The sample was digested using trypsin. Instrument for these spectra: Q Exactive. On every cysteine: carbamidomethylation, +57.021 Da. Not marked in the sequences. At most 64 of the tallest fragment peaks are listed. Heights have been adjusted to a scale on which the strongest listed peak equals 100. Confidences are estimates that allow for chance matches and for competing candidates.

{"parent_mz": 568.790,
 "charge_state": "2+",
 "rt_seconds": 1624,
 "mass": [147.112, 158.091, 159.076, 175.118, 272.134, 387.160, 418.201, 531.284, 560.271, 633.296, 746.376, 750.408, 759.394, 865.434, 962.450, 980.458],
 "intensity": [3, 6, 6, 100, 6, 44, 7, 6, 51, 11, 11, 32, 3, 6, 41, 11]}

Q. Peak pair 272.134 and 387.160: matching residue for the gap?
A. The step is 115.026; aspartate (D) has residue mass 115.027 and matches it.

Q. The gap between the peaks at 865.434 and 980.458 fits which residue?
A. The peaks are 115.024 apart, matching aspartate (D) with residue mass 115.027.

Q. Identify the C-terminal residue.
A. R, that is, arginine.

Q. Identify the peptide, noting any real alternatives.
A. RDDFVITDR
Match probability: 99%

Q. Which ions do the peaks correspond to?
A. 158.091 y1-NH3 | 175.118 y1 | 272.134 b2 | 387.160 b3 | 560.271 prec-NH3^2 | 633.296 b5 | 746.376 b6 | 750.408 y6 | 865.434 y7 | 962.450 b8 | 980.458 y8

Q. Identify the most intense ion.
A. Peak m/z 175.118 -> y1: the last residue (R), charge 1+.

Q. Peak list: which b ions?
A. b2, b3, b5, b6 and b8.